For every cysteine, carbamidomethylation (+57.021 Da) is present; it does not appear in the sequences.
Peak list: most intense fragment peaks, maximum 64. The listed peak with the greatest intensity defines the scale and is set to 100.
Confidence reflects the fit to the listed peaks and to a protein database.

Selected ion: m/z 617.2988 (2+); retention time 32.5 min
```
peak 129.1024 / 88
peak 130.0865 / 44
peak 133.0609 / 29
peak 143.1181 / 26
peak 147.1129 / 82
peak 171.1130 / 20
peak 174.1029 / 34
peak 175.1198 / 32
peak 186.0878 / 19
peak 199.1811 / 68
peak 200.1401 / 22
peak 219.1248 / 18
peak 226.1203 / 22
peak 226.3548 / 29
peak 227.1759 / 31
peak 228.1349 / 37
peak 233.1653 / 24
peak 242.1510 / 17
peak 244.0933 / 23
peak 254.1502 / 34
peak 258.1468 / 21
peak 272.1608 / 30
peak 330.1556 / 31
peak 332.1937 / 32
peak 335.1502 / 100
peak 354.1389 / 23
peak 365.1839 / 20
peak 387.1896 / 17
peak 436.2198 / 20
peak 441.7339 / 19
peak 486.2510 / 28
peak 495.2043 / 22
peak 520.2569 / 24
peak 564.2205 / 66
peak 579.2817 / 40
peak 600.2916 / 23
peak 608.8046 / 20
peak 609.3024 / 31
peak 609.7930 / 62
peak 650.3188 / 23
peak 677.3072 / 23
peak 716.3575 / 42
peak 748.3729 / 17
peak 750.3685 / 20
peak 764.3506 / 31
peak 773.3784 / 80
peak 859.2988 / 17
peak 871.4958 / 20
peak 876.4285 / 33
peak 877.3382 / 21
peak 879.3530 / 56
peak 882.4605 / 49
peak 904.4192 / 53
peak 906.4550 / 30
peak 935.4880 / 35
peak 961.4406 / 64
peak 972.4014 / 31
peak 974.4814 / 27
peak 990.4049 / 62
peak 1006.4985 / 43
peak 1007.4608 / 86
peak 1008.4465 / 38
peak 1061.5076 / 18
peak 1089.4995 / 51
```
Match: ILQDSLGGN(deam)CR (98%)
Mods: deamidation on N9 | Molecular formula: C49H84N16O19S | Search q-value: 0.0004 | Precursor neutral mass: 1232.583 Da
Interpreted peaks:
```
peak 129.1024 / 88 ?
peak 130.0865 / 44 ?
peak 133.0609 / 29 ?
peak 143.1181 / 26 ?
peak 147.1129 / 82 ?
peak 171.1130 / 20 ?
peak 174.1029 / 34 ?
peak 175.1198 / 32 y(1)
peak 186.0878 / 19 ?
peak 199.1811 / 68 a(2)
peak 200.1401 / 22 ?
peak 219.1248 / 18 ?
peak 226.1203 / 22 ?
peak 226.3548 / 29 ?
peak 227.1759 / 31 b(2)
peak 228.1349 / 37 int(LGG)
peak 233.1653 / 24 ?
peak 242.1510 / 17 ?
peak 244.0933 / 23 ?
peak 254.1502 / 34 ?
peak 258.1468 / 21 int(SLG)
peak 272.1608 / 30 ?
peak 330.1556 / 31 ?
peak 332.1937 / 32 ?
peak 335.1502 / 100 y(2)
peak 354.1389 / 23 ?
peak 365.1839 / 20 ?
peak 387.1896 / 17 ?
peak 436.2198 / 20 ?
peak 441.7339 / 19 ?
peak 486.2510 / 28 ?
peak 495.2043 / 22 y(9)-H2O 2+
peak 520.2569 / 24 ?
peak 564.2205 / 66 y(5)
peak 579.2817 / 40 ?
peak 600.2916 / 23 ?
peak 608.8046 / 20 ?
peak 609.3024 / 31 ?
peak 609.7930 / 62 ?
peak 650.3188 / 23 ?
peak 677.3072 / 23 y(6)
peak 716.3575 / 42 ?
peak 748.3729 / 17 ?
peak 750.3685 / 20 ?
peak 764.3506 / 31 ?
peak 773.3784 / 80 ?
peak 859.2988 / 17 ?
peak 871.4958 / 20 ?
peak 876.4285 / 33 ?
peak 877.3382 / 21 ?
peak 879.3530 / 56 y(8)
peak 882.4605 / 49 ?
peak 904.4192 / 53 ?
peak 906.4550 / 30 ?
peak 935.4880 / 35 ?
peak 961.4406 / 64 ?
peak 972.4014 / 31 ?
peak 974.4814 / 27 ?
peak 990.4049 / 62 y(9)-NH3
peak 1006.4985 / 43 ?
peak 1007.4608 / 86 ?
peak 1008.4465 / 38 ?
peak 1061.5076 / 18 ?
peak 1089.4995 / 51 ?
```

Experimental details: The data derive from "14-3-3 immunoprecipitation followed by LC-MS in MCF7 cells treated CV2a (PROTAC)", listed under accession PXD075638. The sample under study is from Homo sapiens. Sample details: strain: MCF7; material: cells; extract: pan-14-3-3 immunoprecipitation. Peptides were generated by digestion with trypsin. MS2 spectra: HCD, acquired on Orbitrap Exploris 480.